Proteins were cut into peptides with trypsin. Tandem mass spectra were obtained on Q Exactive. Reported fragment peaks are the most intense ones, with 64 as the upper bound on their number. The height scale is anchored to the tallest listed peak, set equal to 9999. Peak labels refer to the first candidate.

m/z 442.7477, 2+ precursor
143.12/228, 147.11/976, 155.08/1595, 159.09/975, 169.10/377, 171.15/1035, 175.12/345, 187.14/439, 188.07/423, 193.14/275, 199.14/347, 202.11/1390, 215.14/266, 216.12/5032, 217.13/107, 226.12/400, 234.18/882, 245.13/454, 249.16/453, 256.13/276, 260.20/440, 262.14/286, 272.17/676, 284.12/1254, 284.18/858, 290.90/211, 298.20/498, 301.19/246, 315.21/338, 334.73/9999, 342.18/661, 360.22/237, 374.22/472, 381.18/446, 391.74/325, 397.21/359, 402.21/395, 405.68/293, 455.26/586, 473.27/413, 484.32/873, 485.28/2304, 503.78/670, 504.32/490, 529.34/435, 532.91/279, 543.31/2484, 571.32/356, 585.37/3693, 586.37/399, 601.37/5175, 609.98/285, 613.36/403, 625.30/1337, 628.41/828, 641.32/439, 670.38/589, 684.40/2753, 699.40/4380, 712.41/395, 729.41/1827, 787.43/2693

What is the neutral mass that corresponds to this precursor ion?
883.481 Da [(m/z − 1.00728) × 2].

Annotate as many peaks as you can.
y5 = 601.37; y7 = 787.43; b2 = 155.08; b6 = 625.30; b3 = 284.12; y1 = 147.11; internal-PPF = 342.18; internal-PPFI = 455.26; y4 = 504.32; b4 = 381.18; y2 = 260.20; y6-H2O = 712.41; a3 = 256.13; y5^2 = 301.19

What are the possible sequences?
- PGEPPFIK: very high, 98%

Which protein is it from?
Biotin carboxyl carrier protein of acetyl-CoA carboxylase 1, chloroplastic (BCCP1, Q42533), residues 220 to 227; it is shared, with other genes numbering 2.